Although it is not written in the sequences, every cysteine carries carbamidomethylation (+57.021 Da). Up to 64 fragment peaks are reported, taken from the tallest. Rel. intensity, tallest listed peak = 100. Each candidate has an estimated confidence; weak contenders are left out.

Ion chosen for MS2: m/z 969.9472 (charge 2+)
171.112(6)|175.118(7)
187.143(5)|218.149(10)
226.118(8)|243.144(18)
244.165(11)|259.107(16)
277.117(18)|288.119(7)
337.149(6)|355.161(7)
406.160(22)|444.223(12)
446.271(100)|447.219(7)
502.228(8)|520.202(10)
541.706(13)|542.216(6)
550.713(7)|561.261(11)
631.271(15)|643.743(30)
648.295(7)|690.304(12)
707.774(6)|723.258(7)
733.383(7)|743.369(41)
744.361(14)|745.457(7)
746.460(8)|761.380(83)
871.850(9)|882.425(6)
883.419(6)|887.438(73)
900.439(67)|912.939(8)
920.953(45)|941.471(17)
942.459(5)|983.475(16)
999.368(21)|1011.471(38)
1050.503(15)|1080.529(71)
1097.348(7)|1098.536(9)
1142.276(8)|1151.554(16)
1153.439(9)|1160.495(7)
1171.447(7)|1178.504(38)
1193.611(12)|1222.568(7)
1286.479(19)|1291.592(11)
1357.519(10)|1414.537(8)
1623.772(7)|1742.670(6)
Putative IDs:
* (ac)-SFENKLPT(ph)PLENNDAK 0.99
Formula: C81H128N21O32P
Mass error: +1.4 ppm
Matched intensity: 53%
Bonds covered: 10 of 15
Measured neutral mass: 1937.880 Da
Order taken from the database: S1-F2, P7-T8, P9-L10, N13-D14, A15-K16
Matched peaks: y2 218.149; y4 447.219; y5 561.261; y6 690.304; y8 900.439; y10 1178.504; y11 1291.592; b2 277.117; b3 406.160; b4 520.202; b5 648.295; b6 761.380; y8-H2O 882.425; y8-NH3 883.419; y9-H3PO4 983.475; y10-H3PO4 1080.529; y10-H2O 1160.495; y11-H3PO4 1193.611; b2-H2O 259.107; b5-NH3 631.271; b6-H2O 743.369; b6-NH3 744.361; b8-H3PO4 941.471; b14-H3PO4 1623.772; a6 733.383; p-H3PO4++ 920.953; internal NK 243.144; b8-H3PO4 13C 942.459

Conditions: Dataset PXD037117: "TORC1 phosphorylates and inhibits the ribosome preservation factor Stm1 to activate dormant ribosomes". Species listed for the study: Saccharomyces cerevisiae and Homo sapiens. Conditions of this sample: extract: phosphopeptides (Fe(III)-IMAC enrichment). What were the spectra measured on? Orbitrap Fusion Lumos.